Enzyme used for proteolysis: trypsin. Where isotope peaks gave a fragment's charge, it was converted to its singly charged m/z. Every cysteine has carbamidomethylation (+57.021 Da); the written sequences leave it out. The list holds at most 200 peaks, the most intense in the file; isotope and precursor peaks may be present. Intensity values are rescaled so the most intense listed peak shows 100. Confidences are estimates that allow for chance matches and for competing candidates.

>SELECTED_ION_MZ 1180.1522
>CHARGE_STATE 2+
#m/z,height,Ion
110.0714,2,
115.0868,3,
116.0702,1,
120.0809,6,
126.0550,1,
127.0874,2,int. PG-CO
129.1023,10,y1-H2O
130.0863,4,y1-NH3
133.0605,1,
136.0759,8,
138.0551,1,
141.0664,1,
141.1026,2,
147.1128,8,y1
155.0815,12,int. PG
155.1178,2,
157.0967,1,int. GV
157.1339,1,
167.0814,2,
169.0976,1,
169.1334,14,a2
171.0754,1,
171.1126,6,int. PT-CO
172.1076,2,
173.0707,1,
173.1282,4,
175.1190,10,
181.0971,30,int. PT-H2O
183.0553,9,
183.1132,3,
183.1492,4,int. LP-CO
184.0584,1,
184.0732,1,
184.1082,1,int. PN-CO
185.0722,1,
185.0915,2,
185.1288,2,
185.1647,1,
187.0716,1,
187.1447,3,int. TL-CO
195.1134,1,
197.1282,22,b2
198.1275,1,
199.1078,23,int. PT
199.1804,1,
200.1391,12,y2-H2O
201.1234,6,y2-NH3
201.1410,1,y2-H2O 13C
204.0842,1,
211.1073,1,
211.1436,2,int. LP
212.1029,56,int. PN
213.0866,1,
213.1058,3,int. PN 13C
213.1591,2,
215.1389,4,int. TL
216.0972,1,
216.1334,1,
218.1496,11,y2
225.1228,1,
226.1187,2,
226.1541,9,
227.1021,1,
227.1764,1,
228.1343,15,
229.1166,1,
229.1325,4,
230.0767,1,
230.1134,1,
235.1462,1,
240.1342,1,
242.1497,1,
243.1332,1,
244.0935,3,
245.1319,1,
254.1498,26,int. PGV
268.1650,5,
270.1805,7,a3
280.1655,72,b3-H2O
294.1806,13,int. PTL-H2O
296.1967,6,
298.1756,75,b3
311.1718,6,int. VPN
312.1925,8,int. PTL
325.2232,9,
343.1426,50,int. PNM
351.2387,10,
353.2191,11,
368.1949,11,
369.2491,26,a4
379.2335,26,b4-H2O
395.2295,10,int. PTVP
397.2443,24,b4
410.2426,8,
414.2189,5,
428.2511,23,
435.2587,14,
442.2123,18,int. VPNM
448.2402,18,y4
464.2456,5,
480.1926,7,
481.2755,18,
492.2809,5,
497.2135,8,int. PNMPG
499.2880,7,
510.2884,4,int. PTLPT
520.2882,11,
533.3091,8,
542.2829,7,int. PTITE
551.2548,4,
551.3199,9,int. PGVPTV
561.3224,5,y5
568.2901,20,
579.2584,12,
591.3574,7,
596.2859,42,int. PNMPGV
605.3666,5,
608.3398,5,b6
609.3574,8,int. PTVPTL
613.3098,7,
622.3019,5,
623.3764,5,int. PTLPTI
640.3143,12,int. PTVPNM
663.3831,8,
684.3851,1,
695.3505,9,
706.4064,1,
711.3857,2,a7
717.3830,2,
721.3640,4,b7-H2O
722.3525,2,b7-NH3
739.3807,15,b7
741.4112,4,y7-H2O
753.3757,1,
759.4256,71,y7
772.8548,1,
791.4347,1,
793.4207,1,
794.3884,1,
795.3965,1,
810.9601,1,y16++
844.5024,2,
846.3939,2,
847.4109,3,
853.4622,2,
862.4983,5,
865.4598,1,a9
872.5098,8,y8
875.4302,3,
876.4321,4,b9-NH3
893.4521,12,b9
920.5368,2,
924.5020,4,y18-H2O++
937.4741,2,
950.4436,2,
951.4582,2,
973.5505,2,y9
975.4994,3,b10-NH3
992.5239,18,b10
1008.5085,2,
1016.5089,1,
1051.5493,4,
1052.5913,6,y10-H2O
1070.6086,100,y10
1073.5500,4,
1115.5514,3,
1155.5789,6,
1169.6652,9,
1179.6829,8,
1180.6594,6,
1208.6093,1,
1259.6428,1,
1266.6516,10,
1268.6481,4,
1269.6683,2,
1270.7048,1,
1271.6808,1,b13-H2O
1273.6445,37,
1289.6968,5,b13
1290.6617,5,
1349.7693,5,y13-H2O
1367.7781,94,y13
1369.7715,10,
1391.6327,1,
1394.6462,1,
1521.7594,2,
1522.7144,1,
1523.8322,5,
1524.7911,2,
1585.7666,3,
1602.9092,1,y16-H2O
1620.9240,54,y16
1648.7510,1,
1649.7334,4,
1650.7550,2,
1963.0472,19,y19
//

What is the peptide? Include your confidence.
VPTVPNMPGVPTVPTLPTITEAK
Estimated confidence: very strong, 99%

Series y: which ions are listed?
y1, y2, y4, y5, y7, y8, y9, y10, y13, y16 and y19.

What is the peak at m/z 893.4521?
That peak, m/z 893.4521, is b9: the first 9 residues (VPTVPNMPG), charge 1+.